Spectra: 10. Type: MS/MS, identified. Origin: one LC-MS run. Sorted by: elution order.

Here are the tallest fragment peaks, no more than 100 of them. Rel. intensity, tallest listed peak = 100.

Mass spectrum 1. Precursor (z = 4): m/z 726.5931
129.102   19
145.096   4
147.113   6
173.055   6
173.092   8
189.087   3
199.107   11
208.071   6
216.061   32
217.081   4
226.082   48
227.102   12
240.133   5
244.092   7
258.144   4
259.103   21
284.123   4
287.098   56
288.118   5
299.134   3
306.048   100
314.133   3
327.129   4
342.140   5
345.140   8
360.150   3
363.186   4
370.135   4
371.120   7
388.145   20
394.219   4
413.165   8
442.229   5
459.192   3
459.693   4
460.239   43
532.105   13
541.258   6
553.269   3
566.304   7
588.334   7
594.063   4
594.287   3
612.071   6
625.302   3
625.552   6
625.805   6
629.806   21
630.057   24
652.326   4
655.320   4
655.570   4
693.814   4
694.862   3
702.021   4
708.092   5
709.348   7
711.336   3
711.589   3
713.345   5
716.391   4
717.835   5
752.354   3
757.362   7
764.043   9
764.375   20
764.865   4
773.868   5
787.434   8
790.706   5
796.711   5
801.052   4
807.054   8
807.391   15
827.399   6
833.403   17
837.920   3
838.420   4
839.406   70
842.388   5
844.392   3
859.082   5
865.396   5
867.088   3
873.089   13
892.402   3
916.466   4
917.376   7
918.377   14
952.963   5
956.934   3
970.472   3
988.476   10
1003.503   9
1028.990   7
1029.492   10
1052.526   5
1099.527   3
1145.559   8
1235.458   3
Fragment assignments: y23+++ = 839.406, b3 = 287.098, EN-H2O internal = 226.082, y4 = 460.239, b2 = 216.061, a3 = 259.103, y21+++ isotope = 764.375, b4 = 388.145, y1-H2O = 129.102, y22+++ isotope = 807.391, y24+++ = 873.089, PE internal = 227.102, TP internal = 199.107, y18++ = 988.476, y9 = 1003.503, y21+++ = 764.043, y21++ = 1145.559, y7 = 787.434, PEGE internal = 413.165, y3-H2O++ = 173.092, y22+++ = 807.054, y13++ = 709.348, y10++ = 566.304, EN internal = 244.092, y5 = 588.334, GD internal = 173.055, PEGEK internal = 541.258, y1 = 147.113, y17++ = 952.963, y4-H2O = 442.229, DAT internal = 288.118, y14++ = 773.868, y19++ = 1052.526, y14-H2O++ = 764.865, y3 = 363.186, PEG internal = 284.123, y6 = 716.391, y12++ = 652.326, y2-H2O = 258.144, b4-H2O = 370.135, y8 = 916.466, y19+++ = 702.021, y15++ isotope = 838.420, y7++ = 394.219, SE internal = 217.081, SE-CO internal = 189.087, y15++ = 837.920, PSE internal = 314.133, a4 = 360.150
What it could be:
* [Carbamyl]-GDATPEGEKATEKENGDKSEAQKPSEK (high, 99%)
Chemical formula: C117H191N35O51
Monoisotopic mass: 2902.3428 Da
Cleavages seen: 21 of 26

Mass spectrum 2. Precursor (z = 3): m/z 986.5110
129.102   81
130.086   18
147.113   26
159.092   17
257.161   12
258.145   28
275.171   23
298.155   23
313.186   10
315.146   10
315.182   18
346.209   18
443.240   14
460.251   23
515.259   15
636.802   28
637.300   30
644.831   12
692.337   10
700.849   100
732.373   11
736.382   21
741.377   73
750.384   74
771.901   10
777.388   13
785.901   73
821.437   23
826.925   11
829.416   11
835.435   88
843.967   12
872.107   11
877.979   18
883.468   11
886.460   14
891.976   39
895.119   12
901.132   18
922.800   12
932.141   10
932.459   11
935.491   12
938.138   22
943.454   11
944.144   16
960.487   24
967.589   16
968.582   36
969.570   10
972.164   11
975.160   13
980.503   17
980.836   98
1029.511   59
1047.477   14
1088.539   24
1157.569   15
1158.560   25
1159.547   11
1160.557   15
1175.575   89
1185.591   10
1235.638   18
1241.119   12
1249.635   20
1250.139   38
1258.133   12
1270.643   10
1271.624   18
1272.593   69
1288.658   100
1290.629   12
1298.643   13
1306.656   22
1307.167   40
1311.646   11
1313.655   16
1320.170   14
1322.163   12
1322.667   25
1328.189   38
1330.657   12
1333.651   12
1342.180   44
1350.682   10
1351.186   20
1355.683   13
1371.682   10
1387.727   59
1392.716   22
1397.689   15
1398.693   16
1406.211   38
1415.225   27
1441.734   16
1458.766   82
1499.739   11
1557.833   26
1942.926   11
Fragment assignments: b11++ = 700.849, y11 = 1288.658, prec-NH3+++ = 980.836, y10 = 1175.575, b14++ = 835.435, y13 = 1458.766, y1-H2O = 129.102, b12++ = 750.384, b12-H2O++ = 741.377, b13++ = 785.901, b10 = 1272.593, y12 = 1387.727, b8 = 1029.511, b23++ = 1342.180, b22++ isotope = 1307.167, b15++ = 891.976, b24++ = 1406.211, b21++ isotope = 1250.139, b10++ isotope = 637.300, y2-NH3 = 258.145, b10++ = 636.802, y24++ = 1415.225, y1 = 147.113, y14 = 1557.833, y23++ isotope = 1322.667, y9 = 1088.539, y8 = 960.487, y4 = 460.251, y2 = 275.171, b2-NH3 = 298.155, b22++ = 1306.656, b21++ = 1249.635, y1-NH3 = 130.086, y3 = 346.209, y11-NH3 = 1271.624, b2 = 315.182, Imm-W = 159.092, prec-H2O+++ = 980.503, y13-NH3 = 1441.734, y23-NH3++ = 1313.655, b24-NH3++ = 1397.689, b9 = 1157.569, b8++ = 515.259, b3 = 443.240, b13-NH3++ = 777.388, b16++ = 935.491, b21-NH3++ = 1241.119, y23++ = 1322.163, y11++ = 644.831, y2-H2O = 257.161, y7-NH3 = 829.416, y8-NH3 = 943.454, b15-NH3++ = 883.468, b14-NH3++ = 826.925, b11-NH3++ = 692.337, y11-H2O = 1270.643, WQ internal = 315.146
What it could be:
* KWQVSREDQDKVAVLSQNRTENAQK (high, 99%)
Chemical formula: C124H205N41O43
Monoisotopic mass: 2956.5115 Da
Cleavages seen: 17 of 24

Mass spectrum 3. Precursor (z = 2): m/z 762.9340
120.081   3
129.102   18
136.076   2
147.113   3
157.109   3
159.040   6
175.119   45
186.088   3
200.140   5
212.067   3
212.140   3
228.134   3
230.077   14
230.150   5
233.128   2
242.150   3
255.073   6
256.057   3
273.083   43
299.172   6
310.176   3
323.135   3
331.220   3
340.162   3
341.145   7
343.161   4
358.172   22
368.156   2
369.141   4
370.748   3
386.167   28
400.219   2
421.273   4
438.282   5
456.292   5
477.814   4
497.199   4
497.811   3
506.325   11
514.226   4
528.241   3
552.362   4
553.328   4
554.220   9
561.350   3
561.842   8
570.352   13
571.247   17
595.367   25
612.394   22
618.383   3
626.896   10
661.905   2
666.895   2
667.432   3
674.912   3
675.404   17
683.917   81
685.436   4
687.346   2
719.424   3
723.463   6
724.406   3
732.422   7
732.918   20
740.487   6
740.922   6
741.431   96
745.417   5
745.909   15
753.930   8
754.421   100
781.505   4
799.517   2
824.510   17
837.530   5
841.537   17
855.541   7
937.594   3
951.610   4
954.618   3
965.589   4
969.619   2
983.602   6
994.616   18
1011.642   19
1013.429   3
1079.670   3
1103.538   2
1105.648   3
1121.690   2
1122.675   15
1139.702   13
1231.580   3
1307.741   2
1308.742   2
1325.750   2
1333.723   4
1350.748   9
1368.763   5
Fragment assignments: prec-NH3++ = 754.421, y12++ = 683.917, y1 = 175.119, b2 = 273.083, b3 = 386.167, y5-NH3 = 595.367, y5 = 612.394, a3 = 358.172, y9 = 1011.642, y9-NH3 = 994.616, b5 = 571.247, y12-NH3++ = 675.404, y7-NH3 = 824.510, y7 = 841.537, y10-NH3 = 1122.675, y10++ = 570.352, y10 = 1139.702, y9++ = 506.325, y11++ = 626.896, b12 = 1350.748, b5-NH3 = 554.220, prec-H2O++ = 753.930, y10-NH3++ = 561.842, y6-NH3 = 723.463, b2-H2O = 255.073, y6 = 740.487, b1 = 159.040, IQG internal = 299.172, PAIR internal = 438.282, NI-CO internal = 200.140, TK internal = 230.150, y7++ = 421.273, b3-NH3 = 369.141, y8++ = 477.814, b4-NH3 = 497.199, b4 = 514.226, b12-NH3 = 1333.723, IQ internal = 242.150, y12-H2O++ = 674.912, y8-NH3 = 937.594, y9-NH3++ = 497.811, b2-NH3 = 256.057, y8 = 954.618, NI internal = 228.134, y6++ = 370.748, y10-H2O++ = 561.350, y11-NH3++ = 618.383, QG internal = 186.088, y2 = 331.220, y1-H2O = 157.109, TK-H2O internal = 212.140, QGIT internal = 400.219, y10-H2O = 1121.690, b3-H2O = 368.156
What it could be:
* [Carbamyl]-DNIQGITKPAIRR (high, 99%)
Chemical formula: C64H113N23O20
Monoisotopic mass: 1523.8532 Da
Cleavages seen: 10 of 12

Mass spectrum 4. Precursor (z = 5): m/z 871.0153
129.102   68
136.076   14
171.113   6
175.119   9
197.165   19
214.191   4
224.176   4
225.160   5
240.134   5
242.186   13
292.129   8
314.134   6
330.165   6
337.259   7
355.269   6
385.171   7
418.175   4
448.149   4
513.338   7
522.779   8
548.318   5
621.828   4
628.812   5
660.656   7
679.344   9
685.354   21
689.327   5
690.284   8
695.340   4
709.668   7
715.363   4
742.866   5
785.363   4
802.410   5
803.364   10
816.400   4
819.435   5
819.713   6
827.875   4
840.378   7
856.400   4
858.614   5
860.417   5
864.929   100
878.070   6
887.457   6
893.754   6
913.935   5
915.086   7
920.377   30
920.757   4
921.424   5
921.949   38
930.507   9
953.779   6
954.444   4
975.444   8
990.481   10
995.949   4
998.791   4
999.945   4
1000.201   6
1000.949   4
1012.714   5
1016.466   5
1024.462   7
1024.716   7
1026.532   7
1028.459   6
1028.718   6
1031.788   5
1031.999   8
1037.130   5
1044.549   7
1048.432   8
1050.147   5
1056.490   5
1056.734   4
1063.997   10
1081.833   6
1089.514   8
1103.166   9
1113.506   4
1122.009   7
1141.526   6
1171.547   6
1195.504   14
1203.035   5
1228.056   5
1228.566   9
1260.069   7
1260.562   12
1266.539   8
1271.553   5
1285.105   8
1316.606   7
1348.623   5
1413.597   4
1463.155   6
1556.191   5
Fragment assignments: y14++ = 864.929, y15++ = 921.949, y11++ = 685.354, Imm-Y = 136.076, b2 = 242.186, y20++ isotope = 1260.562, y17++ = 1063.997, y16++ = 990.481, y20-CH4SO++ isotope = 1228.566, b8 = 930.507, y1 = 175.119, y27+++ = 1103.166, b12++ = 679.344, y17-CH4SO++ = 1031.999, YQ internal = 292.129, b9++ = 522.779, y17+++ = 709.668, b9-H2O = 1026.532, PTDA internal = 385.171, b9 = 1044.549, y16+++ = 660.656, b3-H2O = 337.259, y20++ = 1260.069, y20+++ = 840.378, b5 = 513.338, y21++ = 1316.606, y21+++ = 878.070, b3 = 355.269, PTD internal = 314.134, y25+++ = 1037.130, b7 = 802.410, b2-NH3 = 225.160, y12++ = 742.866, y19++ = 1203.035, y4 = 548.318, y20-CH4SO++ = 1228.056, y10++ = 628.812, b15++ = 860.417, b2-H2O = 224.176, SAC[Carbamidomethyl]E internal = 448.149, C[Carbamidomethyl]EK internal = 418.175, y22+++ = 920.757, a2 = 214.191, y13++ = 816.400, b11++ = 621.828, y24+++ = 998.791
What it could be:
* KILSAC[Carbamidomethyl]EKNPTDAYQLNYDM[Oxidation]HNPFDIC[Carbamidomethyl]AASYRPIYR (high, 99%)
Chemical formula: C191H288N52O59S3
Monoisotopic mass: 4350.0296 Da
Cleavages seen: 22 of 35

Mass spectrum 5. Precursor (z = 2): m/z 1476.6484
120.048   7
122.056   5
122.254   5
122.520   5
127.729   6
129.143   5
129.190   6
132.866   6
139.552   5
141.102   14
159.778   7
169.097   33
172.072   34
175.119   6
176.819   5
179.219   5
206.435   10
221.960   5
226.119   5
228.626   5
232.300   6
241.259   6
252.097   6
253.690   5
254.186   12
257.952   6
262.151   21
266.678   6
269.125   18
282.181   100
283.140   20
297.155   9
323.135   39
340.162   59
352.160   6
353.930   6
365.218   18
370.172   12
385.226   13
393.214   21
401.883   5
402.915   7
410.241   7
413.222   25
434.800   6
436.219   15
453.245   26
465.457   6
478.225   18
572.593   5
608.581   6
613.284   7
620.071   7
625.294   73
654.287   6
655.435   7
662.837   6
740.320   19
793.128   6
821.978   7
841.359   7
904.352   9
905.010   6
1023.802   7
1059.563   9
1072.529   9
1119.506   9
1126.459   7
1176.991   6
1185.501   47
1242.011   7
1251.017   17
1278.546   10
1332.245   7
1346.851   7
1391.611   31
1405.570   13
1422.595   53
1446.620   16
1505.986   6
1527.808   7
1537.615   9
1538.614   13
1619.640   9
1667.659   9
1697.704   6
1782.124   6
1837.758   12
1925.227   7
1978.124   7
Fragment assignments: PAI internal = 282.181, y5 = 625.294, b3 = 340.162, y12 = 1422.595, b3-NH3 = 323.135, b1 = 172.072, b4 = 453.245, PAIM internal = 413.222, y2 = 262.151, PGQ internal = 283.140, y6 = 740.320, y4 = 478.225, b2 = 269.125, b4-NH3 = 436.219, y12-NH3 = 1405.570, y13 isotope = 1538.614, PGQS internal = 370.172, y10 = 1278.546, y13 = 1537.615, y22-NH3++ = 1242.011, y1 = 175.119, b2-NH3 = 252.097
What it could be:
* [Carbamyl]-QPAIMPGQSYGLEDGSC[Carbamidomethyl]SYKDFSESR (fairly high, 90%)
Chemical formula: C124H186N34O46S2
Monoisotopic mass: 2951.2702 Da
Cleavages seen: 12 of 25

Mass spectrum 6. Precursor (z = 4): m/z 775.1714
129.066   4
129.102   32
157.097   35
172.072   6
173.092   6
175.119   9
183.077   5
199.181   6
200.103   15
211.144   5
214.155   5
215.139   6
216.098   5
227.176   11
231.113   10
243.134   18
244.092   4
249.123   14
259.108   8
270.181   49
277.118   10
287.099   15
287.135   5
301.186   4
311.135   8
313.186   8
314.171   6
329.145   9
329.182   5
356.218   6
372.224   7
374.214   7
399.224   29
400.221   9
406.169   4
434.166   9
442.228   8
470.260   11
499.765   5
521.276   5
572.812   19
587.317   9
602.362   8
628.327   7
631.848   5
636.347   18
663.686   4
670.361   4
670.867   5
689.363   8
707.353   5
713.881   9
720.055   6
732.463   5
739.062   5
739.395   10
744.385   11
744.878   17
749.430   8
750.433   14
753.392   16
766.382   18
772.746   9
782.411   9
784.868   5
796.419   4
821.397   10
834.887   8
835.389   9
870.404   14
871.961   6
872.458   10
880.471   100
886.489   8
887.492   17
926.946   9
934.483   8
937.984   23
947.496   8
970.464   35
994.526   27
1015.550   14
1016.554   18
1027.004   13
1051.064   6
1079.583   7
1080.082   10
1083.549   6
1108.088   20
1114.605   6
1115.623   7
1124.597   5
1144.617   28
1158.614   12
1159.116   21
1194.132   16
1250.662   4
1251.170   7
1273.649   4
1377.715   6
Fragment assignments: y15++ = 880.471, b2 = 270.181, b1 = 157.097, a1 = 129.102, b3 = 399.224, y17++ = 994.526, y16++ = 937.984, y21++ isotope = 1159.116, y20++ = 1108.088, y5 = 636.347, LE internal = 243.134, y22++ = 1194.132, AQ internal = 200.103, y21++ = 1158.614, b4 = 470.260, II internal = 227.176, y19++ isotope = 1080.082, y15-NH3++ isotope = 872.458, y20+++ isotope = 739.395, y1 = 175.119, EAQ internal = 329.145, y21+++ = 772.746, y13++ = 782.411, y12++ = 713.881, y15+++ = 587.317, EAQ-H2O internal = 311.135, LEAQ internal = 442.228, AQI internal = 313.186, y8 = 947.496, y19++ = 1079.583, y19+++ = 720.055, II-CO internal = 199.181, LEA internal = 314.171, AT internal = 173.092, y18++ = 1051.064, y15-NH3++ = 871.961, LE-CO internal = 215.139, TGGI internal = 329.182, y11++ isotope = 670.867, ATGG internal = 287.135, y20+++ = 739.062, TGG internal = 216.098, y11++ = 670.361, y22+++ = 796.419
What it could be:
* [Carbamyl]-LLEAQIATGGIIDPVHSHRVPVDVAYQR (high, 99%)
Chemical formula: C137H221N41O41
Monoisotopic mass: 3096.6469 Da
Cleavages seen: 18 of 27

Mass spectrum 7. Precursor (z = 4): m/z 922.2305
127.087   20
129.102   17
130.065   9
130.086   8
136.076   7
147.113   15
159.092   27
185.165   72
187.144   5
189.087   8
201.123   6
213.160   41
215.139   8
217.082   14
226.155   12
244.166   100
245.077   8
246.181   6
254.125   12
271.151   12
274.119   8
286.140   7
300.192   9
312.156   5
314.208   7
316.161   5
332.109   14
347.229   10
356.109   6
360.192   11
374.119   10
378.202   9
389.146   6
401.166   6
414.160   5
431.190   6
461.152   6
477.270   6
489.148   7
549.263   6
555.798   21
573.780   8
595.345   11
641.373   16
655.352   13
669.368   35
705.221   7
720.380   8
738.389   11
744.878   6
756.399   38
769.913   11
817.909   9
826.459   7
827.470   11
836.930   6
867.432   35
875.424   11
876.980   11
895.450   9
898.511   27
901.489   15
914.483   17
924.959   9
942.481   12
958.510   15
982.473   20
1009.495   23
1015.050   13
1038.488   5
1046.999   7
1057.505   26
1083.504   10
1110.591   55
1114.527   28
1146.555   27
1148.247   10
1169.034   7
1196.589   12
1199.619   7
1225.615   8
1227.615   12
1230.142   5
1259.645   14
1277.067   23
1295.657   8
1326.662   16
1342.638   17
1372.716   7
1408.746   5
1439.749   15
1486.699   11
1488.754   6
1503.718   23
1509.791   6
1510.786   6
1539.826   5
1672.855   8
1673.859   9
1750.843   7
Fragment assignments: y2 = 244.166, LV-CO internal = 185.165, y10 = 1110.591, LV internal = 213.160, b7 = 756.399, b6 = 669.368, b10 = 1114.527, y8 = 898.511, Imm-W = 159.092, b9 = 1057.505, y10++ = 555.798, b12 = 1342.638, a8 = 914.483, y1-H2O = 129.102, y12 = 1326.662, a6 = 641.373, y1 = 147.113, y13 = 1439.749, y17++ = 958.510, TD internal = 217.082, y18++ = 1015.050, y2-H2O = 226.155, b8 = 942.481, b2 = 271.151, b11 = 1227.615, b2-NH3 = 254.125, LYT-H2O internal = 360.192, b14 = 1486.699, y16++ = 876.980, y14++ = 769.913, y7 = 827.470, b7-H2O = 738.389, b31+++ = 1148.247, LYT internal = 378.202, TS internal = 189.087, SW internal = 274.119, TL internal = 215.139, y1-NH3 = 130.086, y11 = 1225.615, y13++ = 720.380, y25++ = 1372.716, a11 = 1199.619, Imm-Y = 136.076, PTS internal = 286.140, y15++ = 826.459, TLV internal = 314.208, YTLV internal = 477.270, DGLD internal = 401.166, DSGK[Carbamyl] internal = 431.190, SI internal = 201.123, SWD internal = 389.146, y22++ = 1230.142, SGK[Carbamyl] internal = 316.161, TL-CO internal = 187.144
What it could be:
* NRPTSISWDGLDSGK[Carbamyl]LYTLVLTDPDAPSRKDPK (high, 99%)
Chemical formula: C161H257N45O54
Monoisotopic mass: 3684.8748 Da
Cleavages seen: 22 of 32

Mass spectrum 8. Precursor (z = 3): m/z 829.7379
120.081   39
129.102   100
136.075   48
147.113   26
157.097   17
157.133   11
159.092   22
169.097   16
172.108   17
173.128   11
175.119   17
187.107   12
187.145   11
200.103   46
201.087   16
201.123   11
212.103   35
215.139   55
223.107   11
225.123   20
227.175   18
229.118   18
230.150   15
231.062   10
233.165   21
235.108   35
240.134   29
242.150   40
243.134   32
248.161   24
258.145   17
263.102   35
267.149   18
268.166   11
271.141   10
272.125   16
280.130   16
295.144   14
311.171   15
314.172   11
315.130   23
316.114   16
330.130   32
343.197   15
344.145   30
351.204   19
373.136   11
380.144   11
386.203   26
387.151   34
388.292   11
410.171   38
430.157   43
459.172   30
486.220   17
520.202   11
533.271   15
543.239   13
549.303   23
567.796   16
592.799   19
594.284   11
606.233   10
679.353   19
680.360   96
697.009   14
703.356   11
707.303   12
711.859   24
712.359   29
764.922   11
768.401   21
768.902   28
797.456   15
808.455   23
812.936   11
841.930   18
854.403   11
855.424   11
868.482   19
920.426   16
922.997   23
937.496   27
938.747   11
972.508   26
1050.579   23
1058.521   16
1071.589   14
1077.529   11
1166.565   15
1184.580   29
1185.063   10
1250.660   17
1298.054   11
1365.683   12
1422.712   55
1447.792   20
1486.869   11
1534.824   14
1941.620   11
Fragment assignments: y1-H2O = 129.102, y6 = 680.360, y13 = 1422.712, Imm-Y = 136.075, b2 = 200.103, b4 = 430.157, Imm-F = 120.081, DFF internal = 410.171, VDD internal = 330.130, DDL internal = 344.145, DDLD internal = 459.172, y13++ isotope = 712.359, y14++ isotope = 768.902, y8 = 937.496, y1 = 147.113, y13++ = 711.859, y2 = 248.161, y9 = 1050.579, y7 = 808.455, b3 = 315.130, y14++ = 768.401, y15++ = 841.930, a2 = 172.108, y11 = 1250.660, DEA internal = 316.114, y2-H2O = 230.150, b5 = 543.239, y12 = 1365.683, GDEA internal = 373.136, EAI internal = 314.172
What it could be:
* [Carbamyl]-GVDDLDFFIGDEAIEKPTYATK (high, 99%)
Chemical formula: C112H167N25O39
Monoisotopic mass: 2486.1853 Da
Cleavages seen: 15 of 21

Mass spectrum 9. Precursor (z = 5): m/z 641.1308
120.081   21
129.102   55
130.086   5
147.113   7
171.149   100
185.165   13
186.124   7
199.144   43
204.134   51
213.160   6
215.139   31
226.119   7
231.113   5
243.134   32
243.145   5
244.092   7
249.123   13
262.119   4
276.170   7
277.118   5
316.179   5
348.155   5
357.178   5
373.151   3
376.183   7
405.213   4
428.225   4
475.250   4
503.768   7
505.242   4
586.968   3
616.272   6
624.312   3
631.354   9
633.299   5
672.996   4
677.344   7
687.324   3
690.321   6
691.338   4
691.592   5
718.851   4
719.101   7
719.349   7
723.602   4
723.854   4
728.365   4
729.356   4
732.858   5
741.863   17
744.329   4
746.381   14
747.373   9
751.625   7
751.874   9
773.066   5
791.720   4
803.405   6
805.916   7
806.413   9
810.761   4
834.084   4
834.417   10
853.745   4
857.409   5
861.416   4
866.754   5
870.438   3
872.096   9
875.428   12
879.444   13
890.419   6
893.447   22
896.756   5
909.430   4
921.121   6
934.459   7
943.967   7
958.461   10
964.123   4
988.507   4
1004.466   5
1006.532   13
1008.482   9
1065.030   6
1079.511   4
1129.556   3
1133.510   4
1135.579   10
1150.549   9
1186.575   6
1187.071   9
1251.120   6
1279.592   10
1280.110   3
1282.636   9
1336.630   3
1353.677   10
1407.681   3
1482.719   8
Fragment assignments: a2 = 171.149, y1-H2O = 129.102, y2 = 204.134, b2 = 199.144, IE internal = 243.134, IE-CO internal = 215.139, y8 = 893.447, Imm-F = 120.081, y13++ = 741.863, y7 = 746.381, EF-CO internal = 249.123, VI-CO internal = 185.165, y15++ = 879.444, y9 = 1006.532, y8-H2O = 875.428, y12 = 1353.677, y21+++ isotope = 834.417, y10 = 1135.579, y14++ isotope = 806.413, y6 = 631.354, y17++ = 1008.482, y20++ isotope = 1187.071, y22+++ = 872.096, y11 = 1282.636, y13 = 1482.719, FK internal = 276.170, y12++ = 677.344, y2-H2O = 186.124, y14++ = 805.916, y9++ = 503.768, y16++ = 943.967, y1 = 147.113, y4 = 376.183, DQ internal = 244.092, VI internal = 213.160, y18++ = 1065.030, y23+++ = 921.121, y20++ = 1186.575, y6++ = 316.179, y1-NH3 = 130.086, EF internal = 277.118, EAF internal = 348.155, NK internal = 243.145, y13-H2O++ = 732.858, DQL internal = 357.178, y24+++ = 964.123, y5 = 475.250, y7-NH3 = 729.356, EFK internal = 405.213, y21+++ = 834.084, FNKD internal = 505.242, FN internal = 262.119, y7-H2O = 728.365, y11+++ = 428.225, y15-H2O++ = 870.438
What it could be:
* VVIEFNKDQLEEFKEAFELFDRVGDGK (high, 99%)
Chemical formula: C146H221N35O46
Monoisotopic mass: 3200.6030 Da
Cleavages seen: 23 of 26

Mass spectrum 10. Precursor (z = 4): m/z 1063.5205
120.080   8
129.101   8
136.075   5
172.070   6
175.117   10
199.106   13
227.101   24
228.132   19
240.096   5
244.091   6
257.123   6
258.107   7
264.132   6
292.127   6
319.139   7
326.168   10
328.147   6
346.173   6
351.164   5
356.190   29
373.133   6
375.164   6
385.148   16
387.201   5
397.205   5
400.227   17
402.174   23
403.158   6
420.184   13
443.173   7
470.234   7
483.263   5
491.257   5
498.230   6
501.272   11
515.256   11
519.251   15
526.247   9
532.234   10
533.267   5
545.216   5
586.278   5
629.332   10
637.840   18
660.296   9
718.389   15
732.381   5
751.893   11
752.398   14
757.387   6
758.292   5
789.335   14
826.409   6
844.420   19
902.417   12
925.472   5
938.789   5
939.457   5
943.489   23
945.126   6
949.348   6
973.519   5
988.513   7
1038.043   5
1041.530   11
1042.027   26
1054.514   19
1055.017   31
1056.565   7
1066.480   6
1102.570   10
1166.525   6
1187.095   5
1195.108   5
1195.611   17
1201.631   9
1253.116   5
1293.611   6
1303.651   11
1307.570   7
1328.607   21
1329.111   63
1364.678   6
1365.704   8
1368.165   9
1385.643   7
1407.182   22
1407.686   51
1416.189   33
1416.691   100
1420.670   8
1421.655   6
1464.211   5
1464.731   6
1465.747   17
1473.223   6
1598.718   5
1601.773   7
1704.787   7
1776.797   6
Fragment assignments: y24++ isotope = 1416.691, y24-NH3++ = 1407.686, y24++ = 1416.189, b3 = 356.190, y8 = 943.489, y24-H2O++ = 1407.182, b2 = 228.132, y7 = 844.420, y3 = 400.227, TDW-H2O internal = 385.148, b4 = 519.251, QQY internal = 420.184, y4 = 501.272, y5 = 629.332, PFTAD internal = 532.234, y1 = 175.117, PFTADQ internal = 660.296, b12 = 1420.670, Imm-F = 120.080, PETD internal = 443.173, b11 = 1307.570, y9 = 1056.565, TDW internal = 403.158, y7-H2O = 826.409, y6 = 757.387, DQE internal = 373.133, ANA internal = 257.123, PFT internal = 346.173, PET internal = 328.147, y4-H2O = 483.263, y20++ = 1195.108, y8-H2O = 925.472, Imm-Y = 136.075, y25-NH3++ = 1464.211, a4 = 491.257, PETDWE internal = 758.292
What it could be:
* VQQYPFTADQEIPETDWEVYLRETANAIVSQQTPQR (fairly high, 90%)
Chemical formula: C188H284N50O63
Monoisotopic mass: 4250.0556 Da
Cleavages seen: 14 of 35

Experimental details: Source organism: Homo sapiens. Experimental condition: clinical group: histologically normal; time: fetal; material: testis; extract: basic reversed-phase peptide fractionation; method: basic reversed-phase fractionation, LTQ Orbitrap Elite; fraction: 19. Digestion enzyme: trypsin. Spectra were acquired by HCD fragmentation.